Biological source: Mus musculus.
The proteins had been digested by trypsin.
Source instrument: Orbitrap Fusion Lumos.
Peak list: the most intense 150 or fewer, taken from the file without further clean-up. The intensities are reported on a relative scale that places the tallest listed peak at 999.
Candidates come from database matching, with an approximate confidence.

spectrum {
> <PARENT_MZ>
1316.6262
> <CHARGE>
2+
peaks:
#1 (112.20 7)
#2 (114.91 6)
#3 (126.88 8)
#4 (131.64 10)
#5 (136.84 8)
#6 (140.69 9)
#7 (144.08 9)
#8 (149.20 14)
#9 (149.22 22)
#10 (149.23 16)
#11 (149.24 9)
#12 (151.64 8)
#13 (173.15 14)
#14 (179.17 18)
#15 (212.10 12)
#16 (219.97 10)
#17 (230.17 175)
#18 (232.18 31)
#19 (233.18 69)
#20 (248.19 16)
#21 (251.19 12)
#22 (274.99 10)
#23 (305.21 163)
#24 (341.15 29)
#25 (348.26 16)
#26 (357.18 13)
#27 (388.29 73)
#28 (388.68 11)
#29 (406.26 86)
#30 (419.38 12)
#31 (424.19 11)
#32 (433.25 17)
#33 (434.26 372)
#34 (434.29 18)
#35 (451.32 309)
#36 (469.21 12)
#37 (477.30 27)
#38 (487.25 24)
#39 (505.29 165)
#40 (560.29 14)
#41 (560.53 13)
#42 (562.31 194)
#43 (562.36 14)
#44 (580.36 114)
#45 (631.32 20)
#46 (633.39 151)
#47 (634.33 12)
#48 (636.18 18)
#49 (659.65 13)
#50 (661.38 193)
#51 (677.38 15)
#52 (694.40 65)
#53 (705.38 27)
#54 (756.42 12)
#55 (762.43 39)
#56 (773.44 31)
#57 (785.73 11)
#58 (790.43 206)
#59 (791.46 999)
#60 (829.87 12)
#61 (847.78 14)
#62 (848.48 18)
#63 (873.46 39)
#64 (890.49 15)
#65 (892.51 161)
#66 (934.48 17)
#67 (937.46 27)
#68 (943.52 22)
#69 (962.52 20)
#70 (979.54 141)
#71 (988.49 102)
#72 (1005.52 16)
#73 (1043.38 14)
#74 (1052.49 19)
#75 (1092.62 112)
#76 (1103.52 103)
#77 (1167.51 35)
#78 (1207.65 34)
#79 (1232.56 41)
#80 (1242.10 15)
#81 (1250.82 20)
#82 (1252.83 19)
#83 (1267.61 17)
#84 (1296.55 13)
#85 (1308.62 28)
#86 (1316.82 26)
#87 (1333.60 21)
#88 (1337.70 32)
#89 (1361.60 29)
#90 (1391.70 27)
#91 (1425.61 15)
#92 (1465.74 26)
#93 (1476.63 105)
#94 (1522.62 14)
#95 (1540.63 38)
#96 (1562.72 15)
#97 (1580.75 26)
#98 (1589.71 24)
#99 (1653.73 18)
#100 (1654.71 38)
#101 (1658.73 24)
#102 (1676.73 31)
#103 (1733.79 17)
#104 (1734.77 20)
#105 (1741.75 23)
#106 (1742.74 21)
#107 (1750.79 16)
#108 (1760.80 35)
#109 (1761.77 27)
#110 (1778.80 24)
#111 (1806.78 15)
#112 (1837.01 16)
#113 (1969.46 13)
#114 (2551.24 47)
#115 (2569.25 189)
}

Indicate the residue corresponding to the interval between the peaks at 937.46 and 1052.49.
Between the peaks lies a gap of 115.03, matching aspartate (D), for which the residue mass is 115.03.

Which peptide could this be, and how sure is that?
[TMTpro]-EAGVEM[Oxidation]DDEEDLSTPNEK[TMTpro]
Match confidence: high

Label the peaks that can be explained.
- internal PN, 212.10
- tag ion, 305.21
- internal PNE, 341.15
- internal AGVE, 357.18
- a1, 406.26
- b1, 434.26
- y1-NH3, 434.29
- y1, 451.32
- a2, 477.30
- b2, 505.29
- b3, 562.31
- y2-H2O, 562.36
- y2, 580.36
- a4, 633.39
- b4, 661.38
- y3-NH3, 677.38
- y3, 694.40
- a5, 762.43
- y4-H2O, 773.44
- b5, 790.43
- y4, 791.46
- b6-CH4SO, 873.46
- y5, 892.51
- b6, 937.46
- y6, 979.54
- b7-CH4SO, 988.49
- b7, 1052.49
- y7, 1092.62
- b8-CH4SO, 1103.52
- b8, 1167.51
- y8, 1207.65
- b9-CH4SO, 1232.56
- b9, 1296.55
- b10-CH4SO, 1361.60
- b10, 1425.61
- y10, 1465.74
- b11-CH4SO, 1476.63
- b11-H2O, 1522.62
- b11, 1540.63
- y11, 1580.75
- b12-CH4SO, 1589.71

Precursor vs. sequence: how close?
Error +0.9 ppm vs. calculated m/z 1316.6250.

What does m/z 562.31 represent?
m/z: 562.31 | Ion: b3 | Description: the first 3 residues (EAG), charge 1+

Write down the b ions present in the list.
b1, b2, b3, b4, b5, b6, b7, b8, b9, b10 and b11.